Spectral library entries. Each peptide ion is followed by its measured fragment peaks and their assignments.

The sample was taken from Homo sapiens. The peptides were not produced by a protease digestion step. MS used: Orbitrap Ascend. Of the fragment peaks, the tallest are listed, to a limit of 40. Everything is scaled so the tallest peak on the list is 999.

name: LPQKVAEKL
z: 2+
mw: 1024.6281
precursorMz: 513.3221
Mz: [110.071, 115.087, 129.102, 136.076, 165.055, 182.081, 183.149, 188.071, 211.145, 226.119, 260.198, 269.161, 293.113, 306.145, 358.173, 367.140, 400.238, 420.747, 489.214, 504.269, 559.346, 560.249, 687.443, 689.293, 689.400, 716.340, 756.325, 766.446, 781.456, 798.467, 815.503, 826.461, 845.380, 870.369, 870.472, 894.543, 912.554, 926.549, 1007.626, 1025.636]
height: [28, 21, 185, 106, 62, 88, 23, 29, 21, 27, 26, 135, 42, 25, 23, 22, 21, 28, 29, 46, 26, 33, 50, 48, 37, 55, 38, 47, 190, 27, 40, 114, 81, 152, 27, 143, 716, 88, 71, 999]
label: [null, null, null, null, null, null, "a2", null, "b2", null, "y2", null, null, null, null, null, null, null, null, null, "y5", null, "y6", null, null, null, null, "b7", null, "y7-NH3", "y7", null, null, null, null, "b8", "y8", null, null, "precursor"]
Estimated probability: 0.95

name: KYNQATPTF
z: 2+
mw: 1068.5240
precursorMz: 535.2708
Mz: [120.081, 129.102, 136.076, 159.113, 165.055, 166.086, 171.113, 182.081, 187.108, 199.108, 226.155, 237.124, 267.134, 277.119, 293.114, 346.176, 364.187, 589.299, 605.305, 671.317, 673.317, 688.341, 689.330, 691.367, 703.342, 706.353, 742.390, 760.402, 770.373, 790.374, 804.449, 883.413, 884.416, 886.442, 889.443, 904.454, 953.440, 971.448, 982.416, 1051.522]
height: [400, 142, 479, 180, 390, 242, 171, 576, 500, 208, 199, 406, 145, 89, 205, 134, 556, 475, 93, 117, 135, 253, 232, 79, 238, 639, 86, 194, 999, 123, 260, 141, 392, 223, 652, 358, 83, 420, 94, 204]
label: ["imm. F", null, "imm. Y", null, null, "y1", null, null, null, null, null, null, "y2", null, null, "y3-H2O", "y3", null, "b5", null, null, "b6-H2O", "b6-NH3", null, null, "b6", null, null, null, null, null, null, null, "b8-H2O", null, "b8", null, null, null, null]
Estimated probability: 0.99

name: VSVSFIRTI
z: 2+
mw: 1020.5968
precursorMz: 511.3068
Mz: [120.081, 159.092, 159.113, 161.092, 184.073, 187.087, 187.108, 188.071, 205.098, 431.649, 493.682, 502.336, 551.314, 557.131, 593.813, 649.406, 734.226, 735.395, 736.437, 761.220, 763.217, 763.385, 797.268, 815.281, 833.297, 835.504, 843.276, 861.295, 886.319, 892.432, 922.534, 932.323, 1003.365, 1115.255, 1117.246, 1214.612, 1230.655, 1299.703, 1327.700, 1329.719]
height: [304, 244, 191, 207, 90, 96, 128, 611, 136, 127, 98, 92, 88, 130, 89, 246, 203, 88, 854, 89, 138, 204, 311, 999, 571, 492, 234, 228, 200, 291, 363, 445, 279, 247, 432, 417, 659, 399, 773, 866]
label: ["imm. F", null, "a2", null, null, null, "b2", null, null, null, null, "y4", null, null, null, "y5", null, null, "y6", null, null, null, null, null, null, "y7", null, null, null, null, "y8", null, null, null, null, null, null, null, null, null]
Estimated probability: 0.99